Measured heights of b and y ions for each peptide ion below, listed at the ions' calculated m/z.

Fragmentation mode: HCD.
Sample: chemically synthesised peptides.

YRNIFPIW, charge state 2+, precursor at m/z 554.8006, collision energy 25
205.0972 / 52 "y1",
318.1812 / 3 "y2",
347.6872 / 9 "b5^2",
396.2136 / 37 "b6^2",
415.2340 / 22 "y3",
452.7556 / 2 "b7^2",
547.2987 / 8 "b4",
562.3024 / 4 "y4",
694.3671 / 63 "b5",
791.4199 / 1 "b6",
904.5040 / 100 "b7"

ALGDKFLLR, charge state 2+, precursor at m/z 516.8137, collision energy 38
175.1190 / 26 "y1",
185.1284 / 33 "b2",
242.1499 / 3 "b3",
288.2030 / 8 "y2",
338.7289 / 6 "y5^2",
396.2423 / 4 "y6^2",
401.2871 / 19 "y3",
424.7531 / 20 "y7^2",
481.2951 / 14 "y8^2",
548.3555 / 55 "y4",
676.4504 / 52 "y5",
791.4774 / 15 "y6",
848.4988 / 100 "y7",
961.5829 / 7 "y8"

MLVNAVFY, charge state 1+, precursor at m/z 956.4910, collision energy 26
245.1318 / 18 "b2",
329.1496 / 9 "y2",
344.2002 / 13 "b3",
458.2432 / 10 "b4",
529.2803 / 100 "b5",
628.3487 / 42 "b6",
775.4171 / 13 "b7",
825.4505 / 5 "y7"

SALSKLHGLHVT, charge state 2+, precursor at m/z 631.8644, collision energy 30
110.0706 / 13 "imm(H)",
120.0655 / 21 "y1",
159.0764 / 22 "b2",
219.1339 / 12 "y2",
272.1605 / 19 "b3",
356.1928 / 20 "y3",
359.1925 / 12 "b4",
452.7718 / 4 "y8^2",
469.2769 / 5 "y4",
487.2875 / 5 "b5",
496.2878 / 22 "y9^2",
522.8011 / 100 "b10^2",
526.2984 / 15 "y5",
552.8298 / 23 "y10^2",
572.3353 / 82 "b11^2",
600.3715 / 12 "b6",
663.3573 / 28 "y6",
737.4304 / 13 "b7",
776.4413 / 20 "y7",
904.5363 / 9 "y8",
907.5359 / 18 "b9",
991.5684 / 20 "y9",
1044.5948 / 10 "b10",
1104.6523 / 7 "y10"

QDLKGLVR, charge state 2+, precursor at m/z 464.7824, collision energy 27
175.1190 / 16 "y1",
244.0928 / 21 "b2",
274.1874 / 6 "y2",
286.6976 / 12 "y5^2",
343.2396 / 38 "y6^2",
357.1768 / 10 "b3",
387.2714 / 6 "y3",
400.7531 / 11 "y7^2",
444.2929 / 100 "y4",
572.3879 / 39 "y5",
685.4719 / 41 "y6",
754.4457 / 2 "b7",
800.4988 / 11 "y7"

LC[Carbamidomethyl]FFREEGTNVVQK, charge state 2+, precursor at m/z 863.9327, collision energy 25
147.1128 / 24 "y1",
274.1220 / 14 "b2",
275.1714 / 78 "y2",
374.2398 / 48 "y3",
473.3082 / 6 "y4",
587.3511 / 13 "y5",
627.7822 / 43 "b10^2",
677.3165 / 65 "b11^2",
724.3599 / 6 "b5",
726.8506 / 30 "b12^2",
745.4203 / 16 "y7",
790.8799 / 11 "b13^2",
807.3907 / 6 "y13^2",
874.4629 / 9 "y8",
982.4451 / 22 "b7",
1140.5143 / 13 "b9",
1254.5571 / 28 "b10",
1353.6256 / 52 "b11",
1452.6940 / 100 "b12",
1580.7526 / 30 "b13"

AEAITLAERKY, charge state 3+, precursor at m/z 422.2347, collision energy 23
182.0812 / 2 "y1",
201.0870 / 24 "b2",
272.1241 / 3 "b3",
390.2242 / 3 "y6^2",
440.7480 / 20 "y7^2",
466.2773 / 2 "y3",
497.2900 / 16 "y8^2",
532.8086 / 100 "y9^2",
595.3198 / 3 "y4",
597.3299 / 22 "y10^2",
666.3569 / 8 "y5",
779.4410 / 4 "y6",
880.4887 / 8 "y7"

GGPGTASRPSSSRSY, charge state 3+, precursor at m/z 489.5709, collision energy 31
115.0502 / 2 "b2",
182.0812 / 1 "y1",
212.1030 / 4 "b3",
269.1244 / 4 "b4",
370.1721 / 1 "b5",
391.2012 / 2 "b9^2",
392.1852 / 1 "y7^2",
470.2358 / 2 "y8^2",
513.7518 / 13 "y9^2",
549.2703 / 37 "y10^2",
599.7942 / 44 "y11^2",
628.3049 / 100 "y12^2",
676.8313 / 13 "y13^2",
783.3632 / 4 "y7"

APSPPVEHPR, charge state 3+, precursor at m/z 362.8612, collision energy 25
169.0972 / 10 "b2",
175.1190 / 1 "y1",
205.1190 / 2 "y3^2",
256.1292 / 2 "b3",
272.1717 / 11 "y2",
367.7008 / 29 "y6^2",
409.2306 / 9 "y3",
416.2272 / 100 "y7^2",
459.7432 / 20 "y8^2",
508.2696 / 2 "y9^2",
538.2732 / 9 "y4",
637.3416 / 5 "y5",
734.3944 / 36 "y6",
831.4471 / 3 "y7"

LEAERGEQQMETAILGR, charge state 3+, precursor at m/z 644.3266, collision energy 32
175.1190 / 13 "y1",
232.1404 / 15 "y2",
243.1339 / 41 "b2",
314.1711 / 4 "b3",
345.2245 / 25 "y3",
457.2223 / 9 "b8^2",
458.3085 / 30 "y4",
521.2516 / 18 "b9^2",
529.3456 / 36 "y5",
586.7719 / 6 "b10^2",
599.3148 / 7 "b5",
630.3933 / 75 "y6",
656.3362 / 1 "b6",
744.8830 / 4 "y13^2",
759.4359 / 72 "y7",
785.3788 / 19 "b7",
809.4043 / 10 "y14^2",
844.9229 / 100 "y15^2",
890.4764 / 40 "y8",
909.4442 / 41 "y16^2",
913.4374 / 32 "b8",
1018.5350 / 9 "y9",
1041.4960 / 32 "b9",
1146.5936 / 1 "y10",
1172.5365 / 6 "b10",
1301.5791 / 1 "b11"

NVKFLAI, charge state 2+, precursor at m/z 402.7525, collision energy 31
132.1019 / 100 "y1",
203.1390 / 26 "y2",
214.1186 / 16 "b2",
342.2136 / 9 "b3",
489.2820 / 28 "b4",
591.3865 / 29 "y5",
602.3661 / 21 "b5",
673.4032 / 13 "b6"